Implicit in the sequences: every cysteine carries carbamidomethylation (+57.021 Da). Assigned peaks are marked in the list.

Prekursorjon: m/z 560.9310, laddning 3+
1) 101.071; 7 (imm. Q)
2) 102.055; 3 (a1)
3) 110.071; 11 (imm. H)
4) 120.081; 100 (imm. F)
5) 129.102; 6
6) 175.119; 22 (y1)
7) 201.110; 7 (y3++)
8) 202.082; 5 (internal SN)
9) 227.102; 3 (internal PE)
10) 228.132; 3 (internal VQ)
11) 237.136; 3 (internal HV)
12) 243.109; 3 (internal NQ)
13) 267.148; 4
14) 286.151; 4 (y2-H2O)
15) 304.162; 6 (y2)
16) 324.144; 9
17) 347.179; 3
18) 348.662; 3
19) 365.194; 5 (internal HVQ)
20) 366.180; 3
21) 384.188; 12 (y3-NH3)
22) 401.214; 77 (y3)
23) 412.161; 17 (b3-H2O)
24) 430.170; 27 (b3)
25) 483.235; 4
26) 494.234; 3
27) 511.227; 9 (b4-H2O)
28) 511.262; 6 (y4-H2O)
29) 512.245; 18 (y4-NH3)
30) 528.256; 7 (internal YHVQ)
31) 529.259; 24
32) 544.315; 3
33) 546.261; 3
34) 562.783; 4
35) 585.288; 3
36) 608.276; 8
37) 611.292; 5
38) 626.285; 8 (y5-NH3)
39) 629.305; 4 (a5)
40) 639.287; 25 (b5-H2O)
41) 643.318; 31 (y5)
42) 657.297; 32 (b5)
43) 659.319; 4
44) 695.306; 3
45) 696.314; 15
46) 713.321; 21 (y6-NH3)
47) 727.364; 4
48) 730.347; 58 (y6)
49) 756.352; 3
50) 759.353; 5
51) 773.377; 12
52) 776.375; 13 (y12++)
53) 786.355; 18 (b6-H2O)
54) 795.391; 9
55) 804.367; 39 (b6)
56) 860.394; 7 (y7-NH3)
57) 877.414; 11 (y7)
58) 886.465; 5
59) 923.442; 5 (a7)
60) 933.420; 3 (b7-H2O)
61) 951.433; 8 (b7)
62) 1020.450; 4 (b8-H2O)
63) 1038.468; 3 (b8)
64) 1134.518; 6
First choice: EYHVQFFSNQPER
Posterior probability: 99%
Modifications: none
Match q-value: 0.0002
Measured neutral mass: 1679.771 Da

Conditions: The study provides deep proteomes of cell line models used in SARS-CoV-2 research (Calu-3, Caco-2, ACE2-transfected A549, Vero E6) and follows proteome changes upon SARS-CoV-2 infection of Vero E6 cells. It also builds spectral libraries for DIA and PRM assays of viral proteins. Recorded for this sample: material: cells. For digestion, trypsin was used. Spectra from Orbitrap Fusion Lumos.